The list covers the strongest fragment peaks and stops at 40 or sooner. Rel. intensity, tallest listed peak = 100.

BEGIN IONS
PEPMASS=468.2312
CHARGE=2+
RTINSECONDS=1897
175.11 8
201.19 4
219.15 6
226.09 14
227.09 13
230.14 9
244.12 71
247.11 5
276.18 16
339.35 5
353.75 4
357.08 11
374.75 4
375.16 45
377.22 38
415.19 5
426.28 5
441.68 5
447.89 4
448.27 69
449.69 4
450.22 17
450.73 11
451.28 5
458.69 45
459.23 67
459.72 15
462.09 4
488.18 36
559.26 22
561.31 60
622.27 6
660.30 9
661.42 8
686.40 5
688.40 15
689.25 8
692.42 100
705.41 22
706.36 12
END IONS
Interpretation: DQMLATTR, probability 0.99
Mods: none | Formula: C37H66N12O14S | Error: -6.8 ppm | Bonds covered: 6 of 7 | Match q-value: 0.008 | Source protein: Peptidase M16C associated domain-containing protein (AB1Y20_010073, A0AB34K3E1) | Taxon: Prymnesium parvum | Precursor neutral mass: 934.448 Da | Stretches of unproven order: D1-Q2
Interpreted peaks: y1 = 175.11, b2-H2O = 226.09, b2 = 244.12, y2 = 276.18, b3-H2O = 357.08, b3 = 375.16, y3 = 377.22, y4 = 448.27, precursor-H2O^2 = 459.23, b4 = 488.18, b5 = 559.26, y5 = 561.31, b6 = 660.30, y6 = 692.42

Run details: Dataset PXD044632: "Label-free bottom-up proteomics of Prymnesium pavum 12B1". The sample material stems from Prymnesium parvum. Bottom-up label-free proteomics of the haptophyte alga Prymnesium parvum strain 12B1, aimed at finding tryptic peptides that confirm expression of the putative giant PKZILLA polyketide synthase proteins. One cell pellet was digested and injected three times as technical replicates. Cleavage enzyme: trypsin. Note that the data were acquired on Orbitrap Fusion with CID fragmentation. Fragment tolerance: 0.5 m/z.